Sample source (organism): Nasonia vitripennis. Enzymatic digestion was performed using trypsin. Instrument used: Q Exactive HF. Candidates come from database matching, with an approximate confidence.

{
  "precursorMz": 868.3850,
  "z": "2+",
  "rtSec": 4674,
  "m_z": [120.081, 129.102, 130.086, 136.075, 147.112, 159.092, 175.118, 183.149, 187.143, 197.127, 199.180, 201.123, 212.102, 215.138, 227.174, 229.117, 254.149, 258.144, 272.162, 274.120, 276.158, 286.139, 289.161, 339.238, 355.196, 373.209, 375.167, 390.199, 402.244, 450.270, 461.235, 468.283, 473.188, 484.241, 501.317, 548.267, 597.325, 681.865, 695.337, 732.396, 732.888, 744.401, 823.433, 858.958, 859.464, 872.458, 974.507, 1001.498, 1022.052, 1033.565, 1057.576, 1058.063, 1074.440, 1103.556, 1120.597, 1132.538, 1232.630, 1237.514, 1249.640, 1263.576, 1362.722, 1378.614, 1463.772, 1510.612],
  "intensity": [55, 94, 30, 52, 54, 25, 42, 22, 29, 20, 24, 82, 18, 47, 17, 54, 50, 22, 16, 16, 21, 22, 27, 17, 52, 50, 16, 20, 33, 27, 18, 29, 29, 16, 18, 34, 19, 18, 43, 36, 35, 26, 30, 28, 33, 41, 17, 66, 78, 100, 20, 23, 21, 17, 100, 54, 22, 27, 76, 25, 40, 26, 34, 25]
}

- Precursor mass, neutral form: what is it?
  1734.755 Da, i.e. (m/z − 1.00728) × 2.

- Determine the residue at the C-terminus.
  That is arginine (R).

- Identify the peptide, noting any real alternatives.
  * DLEDMMEQNEVLNR (99%)

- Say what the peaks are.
  175.12 y1+, 201.12 a2+, 229.12 b2+, 289.16 y2+, 402.24 y3+, 473.19 b4+, 501.32 y4+, 744.40 y6+, 872.46 y7+, 1001.50 y8+, 1132.54 y9+, 1263.58 y10+, 1378.61 y11+

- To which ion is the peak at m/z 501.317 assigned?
  The m/z 501.317 peak is y4+, meaning the last 4 residues (VLNR), charge 1+.

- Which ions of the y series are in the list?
  y1, y2, y3, y4, y6, y7, y8, y9, y10 and y11.

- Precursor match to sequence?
  Computed m/z 868.3849, giving +0.1 ppm error.